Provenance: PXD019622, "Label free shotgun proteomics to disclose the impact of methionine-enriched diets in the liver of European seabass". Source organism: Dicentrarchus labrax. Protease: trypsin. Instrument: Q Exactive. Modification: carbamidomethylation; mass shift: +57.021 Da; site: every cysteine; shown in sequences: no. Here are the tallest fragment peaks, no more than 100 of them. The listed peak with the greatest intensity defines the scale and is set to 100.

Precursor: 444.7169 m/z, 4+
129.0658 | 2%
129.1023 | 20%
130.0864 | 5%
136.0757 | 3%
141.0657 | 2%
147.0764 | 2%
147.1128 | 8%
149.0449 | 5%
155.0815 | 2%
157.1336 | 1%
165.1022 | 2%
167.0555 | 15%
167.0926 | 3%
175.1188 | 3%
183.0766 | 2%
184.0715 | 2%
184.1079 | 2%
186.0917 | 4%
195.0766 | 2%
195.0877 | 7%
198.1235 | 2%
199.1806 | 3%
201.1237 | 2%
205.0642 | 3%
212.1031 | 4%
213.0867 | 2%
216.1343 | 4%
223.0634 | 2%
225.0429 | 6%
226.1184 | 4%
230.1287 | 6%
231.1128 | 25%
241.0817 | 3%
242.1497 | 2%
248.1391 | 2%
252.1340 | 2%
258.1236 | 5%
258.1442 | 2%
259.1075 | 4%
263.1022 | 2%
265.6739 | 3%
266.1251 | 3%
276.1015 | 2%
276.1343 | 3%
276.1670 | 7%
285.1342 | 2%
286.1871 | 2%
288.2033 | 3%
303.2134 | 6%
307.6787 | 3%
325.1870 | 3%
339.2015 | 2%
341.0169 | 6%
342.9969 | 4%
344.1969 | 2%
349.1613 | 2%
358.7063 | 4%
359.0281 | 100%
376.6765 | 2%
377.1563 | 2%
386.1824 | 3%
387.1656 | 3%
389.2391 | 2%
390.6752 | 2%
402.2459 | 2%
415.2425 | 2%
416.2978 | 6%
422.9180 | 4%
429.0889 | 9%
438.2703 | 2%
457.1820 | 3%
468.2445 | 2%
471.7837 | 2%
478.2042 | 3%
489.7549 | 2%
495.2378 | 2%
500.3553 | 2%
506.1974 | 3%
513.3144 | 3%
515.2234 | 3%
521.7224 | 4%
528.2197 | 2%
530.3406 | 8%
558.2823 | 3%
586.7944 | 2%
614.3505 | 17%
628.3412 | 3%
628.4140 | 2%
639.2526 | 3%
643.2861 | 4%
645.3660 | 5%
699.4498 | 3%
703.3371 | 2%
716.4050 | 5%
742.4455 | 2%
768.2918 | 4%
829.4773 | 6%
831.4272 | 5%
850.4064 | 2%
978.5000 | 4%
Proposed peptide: QFQEAGHFDADNIRK
Posterior probability: 0.99
PTMs: none
Molecular formula: C77H114N24O25
Theoretical neutral mass: 1774.8387 Da
Precursor error: -0.1 ppm
Share of listed intensity explained: 28%
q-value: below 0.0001
From protein: Spectrin alpha chain, non-erythrocytic 1 (sptan1, A0A8C4ER16)
Residues: 743-757
Residues the ladder does not order: Q1-F2, Q3-A5
Annotation:
ion	m/z
y1-H2O	129.1023
y1-NH3	130.0864
y1	147.1128
a2	248.1391
b2-H2O	258.1236
b2-NH3	259.1075
y4 2+	265.6739
internal AGH	266.1251
b2	276.1343
y2-NH3	286.1871
y2	303.2134
y6 2+	358.7063
b3-H2O	386.1824
b3-NH3	387.1656
b7-H2O 2+	390.6752
y3	416.2978
internal GHFD	457.1820
y8 2+	489.7549
y4-NH3	513.3144
b4-H2O	515.2234
b9-H2O 2+	521.7224
y4	530.3406
y9 2+	558.2823
y10 2+	586.7944
y5-NH3	628.3412
b6-H2O	643.2861
y5	645.3660
y6	716.4050
y7	831.4272
y8	978.5000
Looks chimeric with: M(+15.99)GALISKPQLEK [z=3] - b2 205.0642, b3 276.1015, y3 389.2391, y5 614.3505, y6 742.4455, y7 829.4773